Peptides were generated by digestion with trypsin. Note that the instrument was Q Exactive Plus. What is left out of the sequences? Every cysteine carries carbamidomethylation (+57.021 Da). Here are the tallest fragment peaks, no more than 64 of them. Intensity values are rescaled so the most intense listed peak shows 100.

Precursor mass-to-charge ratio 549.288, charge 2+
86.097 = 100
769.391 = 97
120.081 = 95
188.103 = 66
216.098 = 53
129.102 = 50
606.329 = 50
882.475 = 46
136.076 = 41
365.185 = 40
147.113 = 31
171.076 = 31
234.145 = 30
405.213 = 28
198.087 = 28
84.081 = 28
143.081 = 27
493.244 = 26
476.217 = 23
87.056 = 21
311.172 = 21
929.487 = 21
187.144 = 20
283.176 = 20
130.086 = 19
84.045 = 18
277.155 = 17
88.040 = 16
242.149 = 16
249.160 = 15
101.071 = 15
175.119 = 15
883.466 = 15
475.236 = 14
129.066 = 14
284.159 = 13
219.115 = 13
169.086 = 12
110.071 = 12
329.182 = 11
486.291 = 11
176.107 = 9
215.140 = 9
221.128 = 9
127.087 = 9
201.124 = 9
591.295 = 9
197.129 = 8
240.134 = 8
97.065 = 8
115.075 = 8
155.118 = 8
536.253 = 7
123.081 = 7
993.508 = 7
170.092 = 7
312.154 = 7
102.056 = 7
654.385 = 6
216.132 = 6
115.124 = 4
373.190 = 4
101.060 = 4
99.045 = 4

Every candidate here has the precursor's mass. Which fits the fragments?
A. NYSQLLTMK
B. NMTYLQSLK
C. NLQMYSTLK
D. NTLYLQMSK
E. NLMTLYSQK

Answer: D
b and y ion matches: 1 for A, 1 for B, 1 for C, 9 for D and 1 for E.

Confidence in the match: confident, 99%
Ions assigned: 84.045 immonium Q-NH3, 84.081 immonium K-NH3, 86.097 immonium L/I, 87.056 a1, 101.071 immonium Q, 129.102 y1-H2O, 130.086 y1-NH3, 136.076 immonium Y, 147.113 y1, 187.144 internal TL-CO, 188.103 a2, 197.129 internal TL-H2O, 198.087 b2-H2O, 215.140 internal TL, 216.098 b2, 216.132 y2-H2O, 234.145 y2, 242.149 internal LQ, 249.160 internal LY-CO, 277.155 internal LY, 311.172 b3-H2O, 312.154 b3-NH3, 329.182 b3, 365.185 y3, 373.190 internal LQM, 405.213 internal YLQ, 475.236 y4-H2O, 476.217 y4-NH3, 493.244 y4, 536.253 internal YLQM, 606.329 y5, 769.391 y6, 882.475 y7